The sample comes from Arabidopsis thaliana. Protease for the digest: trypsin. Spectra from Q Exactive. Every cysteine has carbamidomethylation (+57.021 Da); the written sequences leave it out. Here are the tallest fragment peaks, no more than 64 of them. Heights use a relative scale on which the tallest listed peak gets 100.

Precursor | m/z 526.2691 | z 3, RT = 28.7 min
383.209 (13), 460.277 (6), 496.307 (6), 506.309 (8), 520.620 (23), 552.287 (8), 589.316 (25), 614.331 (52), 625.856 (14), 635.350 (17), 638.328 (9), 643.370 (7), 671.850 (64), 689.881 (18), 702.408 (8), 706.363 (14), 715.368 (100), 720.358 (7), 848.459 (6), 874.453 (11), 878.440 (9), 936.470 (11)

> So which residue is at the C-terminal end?
Arginine, written R.

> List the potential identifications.
1. FSDGRLEEFIHAR (prob. 99%)

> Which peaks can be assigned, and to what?
mz,ion
383.209,y3
496.307,y4
614.331,y10^2
643.370,y5
671.850,y11^2
706.363,y12-H2O^2
715.368,y12^2

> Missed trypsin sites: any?
The chain stayed uncut after R5, which makes 1.

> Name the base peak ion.
For m/z 715.368, the assignment is y12^2: the last 12 residues (SDGRLEEFIHAR), charge 2+.

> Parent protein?
Probable choline kinase 1 (CK1, Q9M9H6), residues 108 to 120 (shared; other genes: 2).

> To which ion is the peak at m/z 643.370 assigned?
At m/z 643.370 the ion is y5, which denotes the last 5 residues (FIHAR), charge 1+.